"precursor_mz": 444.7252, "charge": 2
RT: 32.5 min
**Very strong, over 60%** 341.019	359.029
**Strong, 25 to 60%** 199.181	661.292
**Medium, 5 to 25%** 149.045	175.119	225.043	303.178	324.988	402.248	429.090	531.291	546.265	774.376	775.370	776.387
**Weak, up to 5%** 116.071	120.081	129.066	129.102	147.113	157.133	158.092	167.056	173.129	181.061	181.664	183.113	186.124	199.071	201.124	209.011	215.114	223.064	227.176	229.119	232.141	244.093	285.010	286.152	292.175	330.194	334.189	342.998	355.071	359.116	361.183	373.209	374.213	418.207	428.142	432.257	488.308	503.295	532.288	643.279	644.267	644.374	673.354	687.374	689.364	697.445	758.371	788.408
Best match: EDIEVQR, probable, 90%
PTMs: none
Formula: C36H61N11O15
Theoretical neutral mass: 887.4349 Da
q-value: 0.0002
From protein: Steroid C26-monooxygenase (cyp125, P9WPP1)
Protein positions: 107-113
Precursor neutral mass: 887.436 Da
Fragment assignments:
175.119  y1
303.178  y2
402.248  y3
531.291  y4
644.374  y5
158.092  y1-NH3
286.152  y2-NH3
Likely interfering peptide: LIDGADAGR (2+), giving b2 227.176, y2 232.141, y4 418.207, y6 546.265, y7 661.292, y8 774.376

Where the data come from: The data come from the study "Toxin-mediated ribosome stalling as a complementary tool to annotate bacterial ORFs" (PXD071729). Sample: Mycobacterium tuberculosis H37Rv. Proteolysis was carried out with trypsin. Acquisition instrument: Orbitrap Eclipse.